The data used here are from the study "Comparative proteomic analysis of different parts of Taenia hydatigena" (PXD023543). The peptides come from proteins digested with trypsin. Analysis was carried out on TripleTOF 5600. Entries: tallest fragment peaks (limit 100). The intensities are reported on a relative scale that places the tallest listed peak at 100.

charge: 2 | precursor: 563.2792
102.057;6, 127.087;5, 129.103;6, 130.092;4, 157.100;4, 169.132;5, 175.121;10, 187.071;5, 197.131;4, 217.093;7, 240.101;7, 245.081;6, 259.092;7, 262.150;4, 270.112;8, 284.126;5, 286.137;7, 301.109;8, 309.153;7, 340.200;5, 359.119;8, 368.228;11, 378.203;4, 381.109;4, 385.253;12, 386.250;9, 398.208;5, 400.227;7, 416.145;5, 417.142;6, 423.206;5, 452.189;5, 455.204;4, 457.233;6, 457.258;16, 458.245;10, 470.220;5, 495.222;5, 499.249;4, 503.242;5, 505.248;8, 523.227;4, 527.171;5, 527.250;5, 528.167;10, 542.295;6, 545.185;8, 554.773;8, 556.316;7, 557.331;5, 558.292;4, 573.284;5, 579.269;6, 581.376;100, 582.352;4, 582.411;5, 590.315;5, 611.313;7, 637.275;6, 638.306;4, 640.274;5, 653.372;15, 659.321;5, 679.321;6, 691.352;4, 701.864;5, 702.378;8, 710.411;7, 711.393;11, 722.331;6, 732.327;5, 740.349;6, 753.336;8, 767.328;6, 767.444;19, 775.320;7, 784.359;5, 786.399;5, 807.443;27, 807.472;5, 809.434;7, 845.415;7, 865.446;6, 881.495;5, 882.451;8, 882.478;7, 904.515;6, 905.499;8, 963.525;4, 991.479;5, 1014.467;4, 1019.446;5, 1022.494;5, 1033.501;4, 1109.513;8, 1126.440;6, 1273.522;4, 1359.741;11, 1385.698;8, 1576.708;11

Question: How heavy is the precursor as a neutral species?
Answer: 1124.544 Da = 2 × (m/z − 1.00728).

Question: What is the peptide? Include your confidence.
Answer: DENGEPVPIR - 0.99

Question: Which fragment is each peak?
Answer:
| m/z | ion |
|---|---|
| 102.057 | immonium E |
| 175.121 | y1 |
| 245.081 | b2 |
| 284.126 | internal-GEP |
| 359.119 | b3 |
| 368.228 | y3-NH3 |
| 385.253 | y3 |
| 416.145 | b4 |
| 527.171 | b5-H2O |
| 528.167 | b5-NH3 |
| 545.185 | b5 |
| 554.773 | precursor-NH3 2+ |
| 581.376 | y5 |
| 710.411 | y6 |
| 767.444 | y7 |
| 881.495 | y8 |